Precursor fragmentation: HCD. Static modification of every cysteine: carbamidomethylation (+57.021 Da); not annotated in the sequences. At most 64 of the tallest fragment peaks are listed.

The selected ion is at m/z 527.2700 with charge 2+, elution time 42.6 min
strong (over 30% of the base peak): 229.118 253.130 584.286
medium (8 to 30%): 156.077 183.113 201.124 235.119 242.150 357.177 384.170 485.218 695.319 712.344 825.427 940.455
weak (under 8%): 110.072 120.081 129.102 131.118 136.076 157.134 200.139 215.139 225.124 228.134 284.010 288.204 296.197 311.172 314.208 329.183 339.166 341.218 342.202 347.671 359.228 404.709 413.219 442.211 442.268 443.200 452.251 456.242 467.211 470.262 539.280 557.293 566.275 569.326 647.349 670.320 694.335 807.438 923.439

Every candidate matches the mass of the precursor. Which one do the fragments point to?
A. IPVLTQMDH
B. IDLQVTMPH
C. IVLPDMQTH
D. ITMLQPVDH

Selected: B, IDLQVTMPH. b and y ions matched: 2 for A, 13 for B, 2 for C and 3 for D.

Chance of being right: 90%
Peaks accounted for:
| m/z | ion |
|---|---|
| 110.072 | immonium H |
| 156.077 | y(1) |
| 200.139 | QV-CO internal |
| 201.124 | a(2) |
| 228.134 | QV internal |
| 229.118 | b(2) |
| 235.119 | y(2)-H2O |
| 242.150 | LQ internal |
| 253.130 | y(2) |
| 311.172 | QVT-H2O internal |
| 314.208 | a(3) |
| 329.183 | QVT internal |
| 341.218 | LQV internal |
| 342.202 | b(3) |
| 347.671 | y(6)-H2O++ |
| 357.177 | DLQ internal |
| 384.170 | y(3) |
| 404.709 | y(7)-NH3++ |
| 413.219 | y(7)++ |
| 442.268 | a(4) |
| 452.251 | b(4)-H2O |
| 456.242 | DLQV internal |
| 467.211 | y(4)-H2O |
| 470.262 | b(4) |
| 485.218 | y(4) |
| 566.275 | y(5)-H2O |
| 569.326 | b(5) |
| 584.286 | y(5) |
| 694.335 | y(6)-H2O |
| 695.319 | y(6)-NH3 |
| 712.344 | y(6) |
| 825.427 | y(7) |
| 940.455 | y(8) |